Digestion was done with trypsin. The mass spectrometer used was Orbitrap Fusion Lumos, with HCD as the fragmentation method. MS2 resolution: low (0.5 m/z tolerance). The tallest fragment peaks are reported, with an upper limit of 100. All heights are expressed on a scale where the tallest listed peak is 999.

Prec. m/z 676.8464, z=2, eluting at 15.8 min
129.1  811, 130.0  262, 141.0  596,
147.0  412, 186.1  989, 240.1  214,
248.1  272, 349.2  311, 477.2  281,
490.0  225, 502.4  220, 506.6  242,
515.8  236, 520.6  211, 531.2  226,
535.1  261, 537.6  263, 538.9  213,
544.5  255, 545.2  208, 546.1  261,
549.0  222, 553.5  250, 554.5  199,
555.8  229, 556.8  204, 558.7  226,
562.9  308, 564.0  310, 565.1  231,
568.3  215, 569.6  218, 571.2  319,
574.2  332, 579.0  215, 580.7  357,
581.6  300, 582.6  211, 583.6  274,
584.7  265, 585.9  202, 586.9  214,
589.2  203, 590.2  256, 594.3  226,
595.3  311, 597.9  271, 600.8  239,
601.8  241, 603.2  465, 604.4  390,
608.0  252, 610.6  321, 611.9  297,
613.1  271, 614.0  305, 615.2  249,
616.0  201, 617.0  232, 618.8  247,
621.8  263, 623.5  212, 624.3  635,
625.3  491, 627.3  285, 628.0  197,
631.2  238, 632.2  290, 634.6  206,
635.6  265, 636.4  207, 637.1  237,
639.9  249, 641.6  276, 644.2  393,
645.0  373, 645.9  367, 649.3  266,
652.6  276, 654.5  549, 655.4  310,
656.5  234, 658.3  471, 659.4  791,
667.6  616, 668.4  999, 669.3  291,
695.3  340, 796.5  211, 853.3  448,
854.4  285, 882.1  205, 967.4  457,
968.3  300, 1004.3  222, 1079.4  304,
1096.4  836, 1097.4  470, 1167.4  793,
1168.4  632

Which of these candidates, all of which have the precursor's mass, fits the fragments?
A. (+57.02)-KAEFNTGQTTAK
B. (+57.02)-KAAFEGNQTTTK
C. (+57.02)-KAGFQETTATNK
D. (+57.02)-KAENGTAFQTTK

D, which is (+57.02)-KAENGTAFQTTK. How many b and y ions match? 8 for A, 12 for B, 9 for C and 19 for D.

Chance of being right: 0.85
Fragment ions: 129.1 = y1-H2O; 147.0 = y1; 186.1 = b1; 240.1 = b2-NH3; 248.1 = y2; 349.2 = y3; 477.2 = y4; 624.3 = y5; 658.3 = b6; 667.6 = prec-H2O++; 695.3 = y6; 796.5 = y7; 853.3 = y8; 854.4 = y8 M+1; 967.4 = y9; 968.3 = y9 M+1; 1004.3 = b9; 1096.4 = y10; 1097.4 = y10 M+1; 1167.4 = y11; 1168.4 = y11 M+1